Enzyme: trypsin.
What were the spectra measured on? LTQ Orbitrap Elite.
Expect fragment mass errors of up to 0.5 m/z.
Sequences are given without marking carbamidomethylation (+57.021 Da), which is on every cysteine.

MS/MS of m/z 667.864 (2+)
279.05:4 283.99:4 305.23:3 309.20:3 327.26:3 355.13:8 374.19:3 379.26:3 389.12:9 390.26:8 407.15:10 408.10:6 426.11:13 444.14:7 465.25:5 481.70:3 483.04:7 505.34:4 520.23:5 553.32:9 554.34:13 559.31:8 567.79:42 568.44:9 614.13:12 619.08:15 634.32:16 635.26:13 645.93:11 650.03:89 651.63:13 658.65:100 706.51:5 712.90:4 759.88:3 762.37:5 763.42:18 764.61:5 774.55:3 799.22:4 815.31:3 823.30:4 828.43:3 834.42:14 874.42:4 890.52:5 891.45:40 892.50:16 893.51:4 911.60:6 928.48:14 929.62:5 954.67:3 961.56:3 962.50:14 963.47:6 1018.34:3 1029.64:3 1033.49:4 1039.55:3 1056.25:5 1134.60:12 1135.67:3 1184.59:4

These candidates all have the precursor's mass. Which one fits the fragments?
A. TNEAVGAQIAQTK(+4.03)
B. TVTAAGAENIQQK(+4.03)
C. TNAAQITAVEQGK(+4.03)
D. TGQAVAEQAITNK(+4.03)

B.

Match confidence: 99%
Labelled peaks:
| m/z | ion |
|---|---|
| 279.05 | y2 |
| 407.15 | y3 |
| 520.23 | y4 |
| 634.32 | y5 |
| 763.42 | y6 |
| 834.42 | y7 |
| 891.45 | y8 |
| 962.50 | y9 |
| 481.70 | y9++ |
| 1033.49 | y10 |
| 1134.60 | y11 |
| 567.79 | y11++ |
| 444.14 | b5 |
| 815.31 | b9 |
| 928.48 | b10 |
| 1184.59 | b12 |
| 389.12 | y3-H2O |
| 874.42 | y8-NH3 |
| 355.13 | b4-H2O |
| 426.11 | b5-H2O |
| 554.34 | b7-H2O |
| 1039.55 | b11-NH3 |
| 658.65 | prec-H2O++ |
| 764.61 | y6 isotope |
| 892.50 | y8 isotope |
| 929.62 | b10 isotope |
| 963.47 | y9 isotope |
| 1135.67 | y11 isotope |